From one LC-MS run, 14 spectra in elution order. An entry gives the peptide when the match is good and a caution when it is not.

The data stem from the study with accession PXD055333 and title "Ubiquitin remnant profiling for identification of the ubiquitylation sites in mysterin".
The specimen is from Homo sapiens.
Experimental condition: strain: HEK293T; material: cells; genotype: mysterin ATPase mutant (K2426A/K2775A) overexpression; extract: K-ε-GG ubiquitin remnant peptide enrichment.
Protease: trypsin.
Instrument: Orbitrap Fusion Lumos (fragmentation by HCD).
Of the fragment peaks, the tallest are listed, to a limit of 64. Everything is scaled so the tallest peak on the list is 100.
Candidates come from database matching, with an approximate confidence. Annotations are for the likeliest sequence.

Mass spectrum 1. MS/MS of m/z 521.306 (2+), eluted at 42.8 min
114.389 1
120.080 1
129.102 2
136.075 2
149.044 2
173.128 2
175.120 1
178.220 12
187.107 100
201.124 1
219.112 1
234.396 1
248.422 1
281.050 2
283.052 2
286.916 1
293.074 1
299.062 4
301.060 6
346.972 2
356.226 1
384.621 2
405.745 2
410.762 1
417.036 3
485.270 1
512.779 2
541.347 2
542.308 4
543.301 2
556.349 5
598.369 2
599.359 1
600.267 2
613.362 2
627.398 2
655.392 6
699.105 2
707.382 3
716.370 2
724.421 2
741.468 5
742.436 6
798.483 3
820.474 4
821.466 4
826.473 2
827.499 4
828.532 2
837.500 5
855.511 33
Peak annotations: 187.107 = y2+, 542.308 = b3+, 655.392 = b4+, 855.511 = b6+, 724.421 = b5-H2O+, 837.500 = b6-H2O+, 627.398 = a4+, 173.128 = int LS-CO, 201.124 = int LS, 556.349 = int K[GG]LSL, 598.369 = int K[GG]K[GG]L
Potential peptides:
1. GK[GG]K[GG]LSLPA (prob. 0.85)

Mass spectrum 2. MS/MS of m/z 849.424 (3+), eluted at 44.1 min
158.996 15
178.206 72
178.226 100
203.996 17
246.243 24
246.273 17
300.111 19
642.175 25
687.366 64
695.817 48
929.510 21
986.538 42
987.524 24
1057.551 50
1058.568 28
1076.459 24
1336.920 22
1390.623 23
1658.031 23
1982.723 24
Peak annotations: 687.366 = y6+, 929.510 = y7+, 986.538 = y8+, 1057.551 = y9+, 1390.623 = b11+, 695.817 = b11++
Potential peptides:
1. K[GG]ESKEEETSIDVAGK[GG]PNEVTK (prob. 0.20)
2. KESK[GG]EEETSIDVAGK[GG]PNEVTK (prob. 0.15)
The site of the modification is ambiguous.

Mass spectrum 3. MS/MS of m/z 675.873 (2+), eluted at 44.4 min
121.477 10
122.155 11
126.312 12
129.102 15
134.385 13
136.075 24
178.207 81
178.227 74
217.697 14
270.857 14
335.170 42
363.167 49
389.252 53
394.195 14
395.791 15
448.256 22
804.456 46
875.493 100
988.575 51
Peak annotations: 389.252 = y2+, 804.456 = y6+, 875.493 = y7+, 988.575 = y8+, 363.167 = b4+, 129.102 = y1-H2O+, 335.170 = a4+, 136.075 = immonium Y
Potential peptides:
1. AGAYIASQTVK[GG]K (prob. 0.85)
Termini: one end was not made by the enzyme

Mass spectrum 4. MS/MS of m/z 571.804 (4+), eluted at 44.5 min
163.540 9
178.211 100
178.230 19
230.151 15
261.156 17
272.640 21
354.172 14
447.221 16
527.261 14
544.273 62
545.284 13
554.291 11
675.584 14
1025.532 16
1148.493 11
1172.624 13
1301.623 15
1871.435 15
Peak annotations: 261.156 = y2+, 447.221 = y4+, 544.273 = y5+, 272.640 = y5++, 230.151 = b2+
Potential peptides:
1. TKPIPK[GG]K[GG]GTVEGFEPADNK (prob. 0.30)

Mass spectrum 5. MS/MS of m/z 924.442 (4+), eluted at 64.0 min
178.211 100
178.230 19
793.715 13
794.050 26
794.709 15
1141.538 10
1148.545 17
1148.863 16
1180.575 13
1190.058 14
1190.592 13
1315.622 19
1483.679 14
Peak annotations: 1483.679 = y12+, 1141.538 = y19++, 1190.058 = y20++, 793.715 = y20+++, 1180.575 = y29+++, 1315.622 = b11+, 794.050 = y20+++ isotope
Potential peptides:
1. GPPPEYPFK[GG]GMPPQSVVC[Carbamidomethyl]KPQEPGHFYSEHR picked at isotope +1 (prob. 0.60)

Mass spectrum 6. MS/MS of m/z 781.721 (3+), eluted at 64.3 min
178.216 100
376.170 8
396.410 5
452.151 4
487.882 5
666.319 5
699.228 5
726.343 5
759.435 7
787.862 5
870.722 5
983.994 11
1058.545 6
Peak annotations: 759.435 = y6+, 983.994 = y18++, 376.170 = b3+
Potential peptides:
1. MPFPVNHGASSEDTLLK[GG]DAAK picked at isotope +1 (prob. 0.55)

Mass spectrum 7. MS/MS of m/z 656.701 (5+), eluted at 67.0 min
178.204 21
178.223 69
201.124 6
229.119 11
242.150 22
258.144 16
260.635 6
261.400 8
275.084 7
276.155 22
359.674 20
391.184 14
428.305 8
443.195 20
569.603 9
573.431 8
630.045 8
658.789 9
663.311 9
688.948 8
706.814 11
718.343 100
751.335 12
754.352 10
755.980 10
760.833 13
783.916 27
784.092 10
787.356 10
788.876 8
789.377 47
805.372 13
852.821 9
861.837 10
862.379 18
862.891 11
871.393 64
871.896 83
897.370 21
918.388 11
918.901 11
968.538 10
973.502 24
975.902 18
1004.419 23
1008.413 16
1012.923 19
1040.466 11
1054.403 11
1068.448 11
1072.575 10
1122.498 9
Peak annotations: 276.155 = y2+, 391.184 = y3+, 718.343 = y6+, 359.674 = y6++, 789.377 = y7+, 242.150 = b2+, 258.144 = y2-H2O+, 1008.413 = b9-NH3+, 443.195 = int PMVD
Potential peptides:
1. LQN[Deamidated]GDLDHMIPQHC[Carbamidomethyl]SSELDGK[GG]APMVDEK (prob. 0.55)

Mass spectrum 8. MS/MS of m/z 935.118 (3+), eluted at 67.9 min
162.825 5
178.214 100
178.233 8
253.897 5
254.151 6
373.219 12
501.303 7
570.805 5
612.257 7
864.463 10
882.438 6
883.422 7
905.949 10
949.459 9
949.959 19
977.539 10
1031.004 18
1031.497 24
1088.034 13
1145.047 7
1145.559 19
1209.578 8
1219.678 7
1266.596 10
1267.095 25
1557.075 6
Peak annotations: 373.219 = y3+, 864.463 = y7+, 977.539 = y8+, 1219.678 = y9+, 905.949 = y14++, 949.459 = y15++, 1031.004 = y16++, 1145.047 = y18++, 1266.596 = y21++, 254.151 = b3-H2O+, 612.257 = b7-H2O+, 949.959 = y15++ isotope, 1031.497 = y16++ isotope, 1267.095 = y21++ isotope
Potential peptides:
1. ASLN[Deamidated]GADIYSGC[Carbamidomethyl]C[Carbamidomethyl]TLK[GG]IEYAKPTR (prob. 0.90)

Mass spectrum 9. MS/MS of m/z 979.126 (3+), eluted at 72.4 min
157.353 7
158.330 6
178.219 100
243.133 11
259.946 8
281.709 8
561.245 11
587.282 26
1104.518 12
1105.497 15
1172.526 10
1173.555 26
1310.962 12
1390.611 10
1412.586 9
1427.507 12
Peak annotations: 561.245 = y4+, 1173.555 = y8+, 587.282 = y8++, 1104.518 = y17++, 243.133 = b2+
Potential peptides:
1. IEVGDVNPSETQYISEPK[GG]LC[Carbamidomethyl]PEC[Carbamidomethyl]R picked at isotope +1 (prob. 0.60)

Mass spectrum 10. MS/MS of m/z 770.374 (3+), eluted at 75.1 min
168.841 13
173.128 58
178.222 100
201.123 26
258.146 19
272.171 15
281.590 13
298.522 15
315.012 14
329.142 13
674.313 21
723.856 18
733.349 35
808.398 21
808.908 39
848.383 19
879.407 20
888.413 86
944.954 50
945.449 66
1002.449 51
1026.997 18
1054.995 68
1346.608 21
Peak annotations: 733.349 = y6+, 848.383 = y7+, 1002.449 = y9+, 1346.608 = y12+, 808.398 = y15++, 888.413 = y16++, 944.954 = y17++, 1054.995 = y19++, 201.123 = b2+, 258.146 = b3+, 879.407 = y16-H2O++, 945.449 = b18-H2O++, 173.128 = a2+
Potential peptides:
1. SLGYLC[Carbamidomethyl]GLVSEKGPN[Deamidated]SEDLNR (prob. 0.85)

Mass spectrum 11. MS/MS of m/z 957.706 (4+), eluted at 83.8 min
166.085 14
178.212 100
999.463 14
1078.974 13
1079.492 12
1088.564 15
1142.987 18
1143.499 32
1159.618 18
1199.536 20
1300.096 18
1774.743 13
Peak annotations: 1088.564 = y9+, 1159.618 = y10+, 1142.987 = y19++, 1199.536 = y20++
Potential peptides:
1. VM[Oxidation]ETK[GG]PDKAVSIIEC[Carbamidomethyl]DMNVDFDAPLGYKEPER picked at isotope +1 (prob. 0.30)
2. VM[Oxidation]ETKPDK[GG]AVSIIEC[Carbamidomethyl]DMNVDFDAPLGYKEPER picked at isotope +1 (prob. 0.30)
The site of the modification is ambiguous.

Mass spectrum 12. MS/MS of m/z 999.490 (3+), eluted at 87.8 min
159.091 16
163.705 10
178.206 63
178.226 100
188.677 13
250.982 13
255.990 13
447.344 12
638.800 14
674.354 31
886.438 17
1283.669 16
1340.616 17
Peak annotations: 674.354 = y6+, 886.438 = y8+, 1340.616 = y12+, 1283.669 = b11+, 159.091 = immonium W
Potential peptides:
1. VK[GG]VWGNVGTVEWADPIEDPDPEVMAK picked at isotope +1 (prob. 0.60)

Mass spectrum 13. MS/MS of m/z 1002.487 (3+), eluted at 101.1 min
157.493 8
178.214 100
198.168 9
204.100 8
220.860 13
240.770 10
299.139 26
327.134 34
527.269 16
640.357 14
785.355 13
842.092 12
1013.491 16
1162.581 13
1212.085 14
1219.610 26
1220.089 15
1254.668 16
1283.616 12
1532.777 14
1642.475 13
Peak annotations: 527.269 = y4+, 640.357 = y5+, 1254.668 = y11+, 1532.777 = y13+, 1013.491 = y17++, 1162.581 = y20++, 1219.610 = y21++, 1283.616 = y22++, 327.134 = b2+, 299.139 = a2+
Potential peptides:
1. YYIQNGIQSFMQN[Deamidated]YSSIDVLLHQSR (prob. 0.80)

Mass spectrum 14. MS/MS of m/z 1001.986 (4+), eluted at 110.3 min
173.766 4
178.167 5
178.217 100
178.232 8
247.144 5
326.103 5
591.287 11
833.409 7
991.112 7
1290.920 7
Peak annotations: 591.287 = y5+, 833.409 = y7+, 247.144 = b2+
Potential peptides:
1. VFVGGLSPDTSEEQIK[GG]EYFGAFGEIENIELPMDTK picked at isotope +1 (prob. 0.60)